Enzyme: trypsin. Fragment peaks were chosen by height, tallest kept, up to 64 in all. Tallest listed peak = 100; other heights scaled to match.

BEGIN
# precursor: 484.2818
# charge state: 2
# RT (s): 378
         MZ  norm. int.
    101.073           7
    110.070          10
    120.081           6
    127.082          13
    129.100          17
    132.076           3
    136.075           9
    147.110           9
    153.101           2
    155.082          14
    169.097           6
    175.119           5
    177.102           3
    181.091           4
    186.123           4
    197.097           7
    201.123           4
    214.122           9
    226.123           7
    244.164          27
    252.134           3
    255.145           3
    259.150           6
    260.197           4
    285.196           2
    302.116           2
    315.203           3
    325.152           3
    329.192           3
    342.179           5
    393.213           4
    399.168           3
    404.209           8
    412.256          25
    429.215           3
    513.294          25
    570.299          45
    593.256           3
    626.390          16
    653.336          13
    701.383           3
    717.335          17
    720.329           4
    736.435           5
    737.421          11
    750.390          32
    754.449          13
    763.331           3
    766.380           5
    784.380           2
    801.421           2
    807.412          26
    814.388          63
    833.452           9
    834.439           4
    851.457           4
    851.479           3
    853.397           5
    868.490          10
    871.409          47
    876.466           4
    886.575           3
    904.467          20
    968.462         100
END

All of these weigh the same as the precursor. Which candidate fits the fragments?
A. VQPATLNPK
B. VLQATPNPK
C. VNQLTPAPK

Result: C, VNQLTPAPK. Matched ions (b and y): 3 for A, 5 for B and 9 for C.

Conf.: 99%
Labelled peaks: 244.164 y2, 412.256 y4, 626.390 y6, 754.449 y7, 737.421 y7-NH3, 868.490 y8, 214.122 b2, 147.110 y1, 736.435 y7-H2O, 342.179 b3, 851.457 y8-NH3, 186.123 a2, 315.203 y3, 325.152 b3-NH3